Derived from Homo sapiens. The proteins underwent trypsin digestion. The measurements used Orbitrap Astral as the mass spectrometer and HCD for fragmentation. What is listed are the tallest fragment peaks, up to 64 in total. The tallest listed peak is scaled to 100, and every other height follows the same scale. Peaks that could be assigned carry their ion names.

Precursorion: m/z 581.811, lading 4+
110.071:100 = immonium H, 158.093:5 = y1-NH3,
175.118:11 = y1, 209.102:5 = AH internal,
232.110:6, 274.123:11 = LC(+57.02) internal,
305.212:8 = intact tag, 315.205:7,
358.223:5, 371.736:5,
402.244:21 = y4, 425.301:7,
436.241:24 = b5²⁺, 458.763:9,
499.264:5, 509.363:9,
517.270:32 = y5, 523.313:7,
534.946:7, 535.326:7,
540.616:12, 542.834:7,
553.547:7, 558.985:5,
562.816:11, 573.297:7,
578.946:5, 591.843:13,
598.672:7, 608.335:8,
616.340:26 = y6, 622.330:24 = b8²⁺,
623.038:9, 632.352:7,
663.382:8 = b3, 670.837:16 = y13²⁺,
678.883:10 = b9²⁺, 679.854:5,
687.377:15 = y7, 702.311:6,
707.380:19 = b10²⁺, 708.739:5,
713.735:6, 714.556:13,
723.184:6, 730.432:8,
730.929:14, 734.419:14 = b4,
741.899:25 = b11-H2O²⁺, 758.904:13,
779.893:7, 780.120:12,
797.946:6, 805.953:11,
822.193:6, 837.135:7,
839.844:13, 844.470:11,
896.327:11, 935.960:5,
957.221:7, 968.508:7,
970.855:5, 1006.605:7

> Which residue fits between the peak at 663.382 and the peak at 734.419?
The gap equals 71.037 and corresponds to alanine (A), which has a residue mass of 71.037.

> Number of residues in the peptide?
The peptide has 19 residues.

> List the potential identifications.
(+304.21)-INMAHLC(+57.02)VIGSHAVN(+0.98)GVAR - firm, 99%

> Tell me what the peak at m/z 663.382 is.
m/z 663.382 is labelled b3, which refers to the first 3 residues (INM), charge 1+.

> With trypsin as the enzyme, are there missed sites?
There are none.

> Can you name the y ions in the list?
y1, y4, y5, y6, y7 and y13.